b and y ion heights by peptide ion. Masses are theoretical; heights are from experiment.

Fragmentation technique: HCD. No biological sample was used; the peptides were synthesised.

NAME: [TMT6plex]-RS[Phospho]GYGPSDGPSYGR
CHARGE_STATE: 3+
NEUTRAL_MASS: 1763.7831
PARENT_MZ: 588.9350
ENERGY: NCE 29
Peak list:
m/z 175.12 intensité 160 y1
m/z 232.14 intensité 40 y2
m/z 277.14 intensité 200 b2(2+)
m/z 290.15 intensité 40 y5(2+)
m/z 305.65 intensité 20 b3(2+)
m/z 387.18 intensité 210 b4(2+)
m/z 395.20 intensité 20 y3
m/z 415.69 intensité 400 b5(2+)
m/z 468.21 intensité 90 y9(2+)
m/z 482.24 intensité 20 y4
m/z 496.73 intensité 60 y10(2+)
m/z 507.73 intensité 40 b7(2+)
m/z 553.27 intensité 30 b2
m/z 565.25 intensité 999 b8(2+)
m/z 579.29 intensité 200 y5
m/z 593.76 intensité 100 b9(2+)
m/z 606.77 intensité 20 y12(2+)
m/z 636.31 intensité 599 y6
m/z 751.34 intensité 90 y7
m/z 773.35 intensité 20 b4
m/z 795.84 intensité 40 b13(2+)
m/z 830.38 intensité 50 b5
m/z 838.37 intensité 60 y8
m/z 927.43 intensité 30 b6
m/z 935.42 intensité 170 y9
m/z 992.44 intensité 110 y10
m/z 1212.53 intensité 50 y12
$$$$

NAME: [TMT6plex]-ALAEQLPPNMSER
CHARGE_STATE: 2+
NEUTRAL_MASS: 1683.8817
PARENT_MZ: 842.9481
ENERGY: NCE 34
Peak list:
m/z 175.12 intensité 310 y1
m/z 301.21 intensité 380 b1
m/z 414.29 intensité 340 b2
m/z 485.33 intensité 250 b3
m/z 614.37 intensité 250 b4
m/z 733.33 intensité 120 y6
m/z 742.43 intensité 699 b5
m/z 830.38 intensité 999 y7
m/z 855.51 intensité 739 b6
m/z 943.47 intensité 230 y8
m/z 1071.53 intensité 180 y9
m/z 1200.57 intensité 190 y10
m/z 1271.60 intensité 220 y11
m/z 1384.69 intensité 130 y12
$$$$

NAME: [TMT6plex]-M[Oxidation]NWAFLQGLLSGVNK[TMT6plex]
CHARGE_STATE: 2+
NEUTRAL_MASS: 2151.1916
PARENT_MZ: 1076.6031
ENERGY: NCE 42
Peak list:
m/z 376.28 intensité 898 y1
m/z 377.21 intensité 247 b1
m/z 490.32 intensité 999 y2
m/z 491.25 intensité 180 b2
m/z 589.39 intensité 213 y3
m/z 629.39 intensité 22 y10(2+)
m/z 646.41 intensité 573 y4
m/z 677.33 intensité 180 b3
m/z 733.44 intensité 629 y5
m/z 748.36 intensité 191 b4
m/z 846.52 intensité 370 y6
m/z 895.43 intensité 112 b5
m/z 959.61 intensité 90 y7
m/z 1008.52 intensité 56 b6
m/z 1016.63 intensité 359 y8
m/z 1144.69 intensité 112 y9
m/z 1193.60 intensité 34 b8
m/z 1257.77 intensité 79 y10
m/z 1404.84 intensité 45 y11
m/z 1475.88 intensité 34 y12
$$$$

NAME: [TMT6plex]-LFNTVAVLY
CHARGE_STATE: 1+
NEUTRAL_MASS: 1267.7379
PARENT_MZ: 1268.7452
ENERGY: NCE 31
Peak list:
m/z 343.25 intensité 140 b1
m/z 490.32 intensité 120 b2
m/z 604.37 intensité 190 b3
m/z 705.41 intensité 440 b4
m/z 804.48 intensité 559 b5
m/z 875.52 intensité 999 b6
m/z 974.59 intensité 699 b7
m/z 1087.67 intensité 250 b8
$$$$

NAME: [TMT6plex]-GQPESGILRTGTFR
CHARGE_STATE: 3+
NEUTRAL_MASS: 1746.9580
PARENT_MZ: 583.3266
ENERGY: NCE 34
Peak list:
m/z 175.12 intensité 110 y1
m/z 287.19 intensité 30 b1
m/z 415.25 intensité 170 b2
m/z 480.26 intensité 20 y4
m/z 554.32 intensité 140 y10(2+)
m/z 581.30 intensité 60 y5
m/z 584.34 intensité 999 b9(2+)
m/z 641.35 intensité 70 b4
m/z 667.36 intensité 50 y12(2+)
m/z 713.90 intensité 30 b12(2+)
m/z 785.40 intensité 60 b6
m/z 787.43 intensité 40 b13(2+)
m/z 898.48 intensité 20 b7
$$$$

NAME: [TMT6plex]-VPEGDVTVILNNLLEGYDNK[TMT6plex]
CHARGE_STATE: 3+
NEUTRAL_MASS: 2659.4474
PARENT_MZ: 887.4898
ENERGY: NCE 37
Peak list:
m/z 329.24 intensité 460 b1
m/z 376.28 intensité 440 y1
m/z 490.32 intensité 739 y2
m/z 555.33 intensité 90 b3
m/z 605.35 intensité 430 y3
m/z 612.36 intensité 50 b4
m/z 727.38 intensité 629 b5
m/z 768.41 intensité 240 y4
m/z 825.43 intensité 999 y5
m/z 826.45 intensité 659 b6
m/z 927.50 intensité 629 b7
m/z 954.47 intensité 649 y6
m/z 1026.57 intensité 839 b8
m/z 1067.56 intensité 539 y7
m/z 1139.65 intensité 500 b9
m/z 1180.64 intensité 130 y8
m/z 1252.73 intensité 200 b10
m/z 1294.68 intensité 50 y9
m/z 1366.78 intensité 50 b11
m/z 1408.73 intensité 70 y10
m/z 1521.81 intensité 50 y11
$$$$

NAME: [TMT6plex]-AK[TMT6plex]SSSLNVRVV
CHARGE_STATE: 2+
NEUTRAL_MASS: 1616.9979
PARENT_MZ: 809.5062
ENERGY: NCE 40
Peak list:
m/z 217.15 intensité 30 y2
m/z 301.21 intensité 90 b1
m/z 373.26 intensité 100 y3
m/z 460.28 intensité 190 b5(2+)
m/z 472.32 intensité 70 y4
m/z 516.83 intensité 200 b6(2+)
m/z 573.85 intensité 999 b7(2+)
m/z 586.37 intensité 30 y5
m/z 623.38 intensité 290 b8(2+)
m/z 658.47 intensité 90 b2
m/z 659.41 intensité 60 y10(2+)
m/z 699.45 intensité 50 y6
m/z 701.43 intensité 300 b9(2+)
m/z 786.48 intensité 50 y7
m/z 919.56 intensité 90 b5
m/z 960.55 intensité 140 y9
m/z 1032.65 intensité 60 b6
m/z 1146.69 intensité 170 b7
m/z 1245.76 intensité 70 b8
m/z 1317.81 intensité 70 y10
$$$$

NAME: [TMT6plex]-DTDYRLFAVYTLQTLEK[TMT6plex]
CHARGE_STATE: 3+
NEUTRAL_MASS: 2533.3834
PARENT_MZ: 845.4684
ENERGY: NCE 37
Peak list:
m/z 345.20 intensité 233 b1
m/z 376.28 intensité 833 y1
m/z 440.72 intensité 133 b5(2+)
m/z 446.24 intensité 67 b2
m/z 505.32 intensité 566 y2
m/z 561.27 intensité 999 b3
m/z 570.80 intensité 67 b7(2+)
m/z 606.32 intensité 200 b8(2+)
m/z 618.40 intensité 466 y3
m/z 655.85 intensité 233 b9(2+)
m/z 719.45 intensité 500 y4
m/z 737.38 intensité 233 b10(2+)
m/z 787.91 intensité 400 b11(2+)
m/z 844.45 intensité 200 b12(2+)
m/z 847.51 intensité 300 y5
m/z 908.48 intensité 300 b13(2+)
m/z 959.00 intensité 100 b14(2+)
m/z 960.59 intensité 133 y6
m/z 987.57 intensité 500 y14(2+)
m/z 1015.54 intensité 67 b15(2+)
m/z 1061.64 intensité 100 y7
m/z 1080.06 intensité 67 b16(2+)
m/z 1095.60 intensité 100 y16(2+)
m/z 1224.70 intensité 67 y8
$$$$

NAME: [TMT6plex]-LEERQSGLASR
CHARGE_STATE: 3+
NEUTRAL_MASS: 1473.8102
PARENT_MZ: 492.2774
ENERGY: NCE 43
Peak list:
m/z 175.12 intensité 999 y1
m/z 262.15 intensité 110 y2
m/z 333.19 intensité 210 y3
m/z 343.25 intensité 240 b1
m/z 379.22 intensité 70 b4(2+)
m/z 437.75 intensité 150 y8(2+)
m/z 446.27 intensité 100 y4
m/z 472.30 intensité 400 b2
m/z 502.27 intensité 250 y9(2+)
m/z 503.29 intensité 310 y5
m/z 515.28 intensité 200 b7(2+)
m/z 566.79 intensité 90 y10(2+)
m/z 571.82 intensité 150 b8(2+)
m/z 590.33 intensité 310 y6
m/z 601.34 intensité 220 b3
m/z 607.34 intensité 60 b9(2+)
m/z 650.86 intensité 170 b10(2+)
m/z 718.38 intensité 180 y7
$$$$

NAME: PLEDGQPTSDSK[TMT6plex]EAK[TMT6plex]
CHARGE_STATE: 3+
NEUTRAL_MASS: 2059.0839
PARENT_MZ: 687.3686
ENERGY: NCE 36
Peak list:
m/z 211.14 intensité 170 b2
m/z 340.19 intensité 100 b3
m/z 376.28 intensité 70 y1
m/z 447.31 intensité 50 y2
m/z 455.21 intensité 90 b4
m/z 467.31 intensité 10 y4(2+)
m/z 510.83 intensité 230 y5(2+)
m/z 512.24 intensité 20 b5
m/z 568.34 intensité 30 y6(2+)
m/z 576.36 intensité 30 y3
m/z 611.86 intensité 70 y7(2+)
m/z 640.29 intensité 50 b6
m/z 662.38 intensité 60 y8(2+)
m/z 710.91 intensité 999 y9(2+)
m/z 774.94 intensité 20 y10(2+)
m/z 803.45 intensité 210 y11(2+)
m/z 860.96 intensité 160 y12(2+)
m/z 925.48 intensité 200 y13(2+)
m/z 982.02 intensité 70 y14(2+)
m/z 1020.65 intensité 20 y5
m/z 1323.75 intensité 10 y8
m/z 1420.80 intensité 20 y9
$$$$